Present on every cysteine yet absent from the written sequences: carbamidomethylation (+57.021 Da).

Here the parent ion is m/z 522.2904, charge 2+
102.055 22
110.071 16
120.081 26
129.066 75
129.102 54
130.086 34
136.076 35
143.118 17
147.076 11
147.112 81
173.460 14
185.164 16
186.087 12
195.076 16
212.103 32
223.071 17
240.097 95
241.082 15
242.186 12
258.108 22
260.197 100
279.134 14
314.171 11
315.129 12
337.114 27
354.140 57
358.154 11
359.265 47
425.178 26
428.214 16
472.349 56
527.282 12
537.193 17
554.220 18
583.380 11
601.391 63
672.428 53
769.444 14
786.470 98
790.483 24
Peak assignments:
- y1, 147.11
- y2, 260.20
- y3, 359.27
- y4, 472.35
- y5, 601.39
- y6, 672.43
- y7, 786.47
- b2, 258.11
- y1-H2O, 129.10
- y1-NH3, 130.09
- y2-H2O, 242.19
- y5-H2O, 583.38
- y7-NH3, 769.44
- b2-H2O, 240.10
- b2-NH3, 241.08
- b3-H2O, 354.14
- b4-H2O, 425.18
- b5-H2O, 554.22
- a1, 102.06
- internal-NA, 186.09
- internal-AEL, 314.17
- internal-NAE, 315.13
- internal-NAEL, 428.21
Rank 1: EQNAELVLK
Chance of being right: 0.99
Modified residues: none
Chemical formula: C45H78N12O16
Share of listed intensity explained: 71%
Backbone bonds with an ion: 7 of 8

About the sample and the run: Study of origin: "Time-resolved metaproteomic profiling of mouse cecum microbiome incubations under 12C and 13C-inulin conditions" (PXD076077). Proteins were subjected to digestion with trypsin. Tandem mass spectra were obtained on Orbitrap Fusion by means of HCD fragmentation.